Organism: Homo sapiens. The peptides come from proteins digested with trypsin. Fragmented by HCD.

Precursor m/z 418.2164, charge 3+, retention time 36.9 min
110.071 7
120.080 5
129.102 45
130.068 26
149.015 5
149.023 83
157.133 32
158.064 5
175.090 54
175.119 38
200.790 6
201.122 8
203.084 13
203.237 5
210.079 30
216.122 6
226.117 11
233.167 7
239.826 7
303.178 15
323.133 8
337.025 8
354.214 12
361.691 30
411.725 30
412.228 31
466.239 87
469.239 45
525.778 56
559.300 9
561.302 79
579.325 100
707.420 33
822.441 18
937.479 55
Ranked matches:
1) MALDDKLYQR, very high
PTMs: none; Theoretical neutral mass: 1251.6282 Da; Explained intensity: 66%; Bond coverage: 9 of 9; From protein: RAD51-associated protein 1 (RAD51AP1, Q96B01); Residues: 88-97; Neutral mass: 1251.627 Da
Assigned peaks: 175.090 a2 | 175.119 y1 | 203.084 b2 | 303.178 y2 | 354.214 y5++ | 411.725 y6++ | 412.228 y6++ isotope | 466.239 y3 | 469.239 y7++ | 525.778 y8++ | 561.302 y9++ | 579.325 y4 | 707.420 y5 | 822.441 y6 | 937.479 y7